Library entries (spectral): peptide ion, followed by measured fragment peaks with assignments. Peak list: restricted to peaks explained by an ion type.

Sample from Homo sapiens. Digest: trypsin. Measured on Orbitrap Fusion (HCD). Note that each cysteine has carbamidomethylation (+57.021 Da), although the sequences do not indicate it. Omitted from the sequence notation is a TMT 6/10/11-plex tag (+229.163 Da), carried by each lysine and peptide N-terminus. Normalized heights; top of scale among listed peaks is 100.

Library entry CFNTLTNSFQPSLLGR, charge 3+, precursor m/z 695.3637
120.080 | 50% <immonium F>,
158.092 | 4% <y1-NH3>,
175.119 | 12% <y1>,
185.091 | 8% <internal PS>,
198.087 | 4% <internal NT-H2O>,
201.123 | 4% <internal SL>,
202.082 | 9% <internal NS>,
215.113 | 4% <y2-NH3>,
216.097 | 9% <internal NT>,
230.170 | 12% <cleaved tag>,
232.139 | 10% <y2>,
276.134 | 4% <internal FQ>,
280.166 | 7% <internal PSL-H2O>,
298.175 | 11% <internal PSL>,
321.701 | 4% <y6++>,
328.198 | 5% <y3-NH3>,
345.223 | 9% <y3>,
390.200 | 20% <b1>,
458.309 | 4% <y4>,
509.269 | 7% <a2>,
537.267 | 16% <b2>,
545.341 | 15% <y5>,
623.318 | 6% <a3>,
625.375 | 7% <y6-NH3>,
642.392 | 100% <y6>,
651.309 | 37% <b3>,
724.364 | 16% <a4>,
734.347 | 16% <b4-H2O>,
752.357 | 61% <b4>,
770.454 | 20% <y7>,
837.450 | 7% <a5>,
865.445 | 24% <b5>,
917.519 | 15% <y8>,
948.488 | 4% <b6-H2O>,
966.481 | 11% <b6>,
1004.548 | 11% <y9>,
1080.534 | 7% <b7>,
1118.596 | 11% <y10>,
1149.553 | 6% <b8-H2O>,
1202.621 | 4% <y11-NH3>,
1219.643 | 10% <y11>
Posterior probability: 99%

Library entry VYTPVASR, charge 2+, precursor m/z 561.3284
136.075 | 4% <immonium Y>,
158.092 | 25% <y1-NH3>,
159.076 | 5% <internal AS>,
169.133 | 9% <internal PV-CO>,
175.119 | 56% <y1>,
197.128 | 10% <internal PV>,
230.169 | 100% <cleaved tag>,
245.125 | 14% <y2-NH3>,
262.151 | 5% <y2>,
265.116 | 3% <internal YT>,
268.165 | 9% <internal PVA>,
301.243 | 35% <a1>,
316.161 | 13% <y3-NH3>,
329.238 | 35% <b1>,
333.187 | 6% <y3>,
464.311 | 3% <a2>,
492.301 | 25% <b2>,
511.294 | 3% <y5-H2O>,
512.281 | 16% <y5-NH3>,
529.308 | 24% <y5>,
552.322 | 10% <precursor-H2O++>,
565.350 | 8% <a3>,
575.337 | 9% <b3-H2O>,
593.348 | 70% <b3>,
630.352 | 11% <y6>,
761.471 | 8% <a5>,
789.465 | 23% <b5>,
793.419 | 36% <y7>,
860.505 | 10% <b6>
Posterior probability: 99%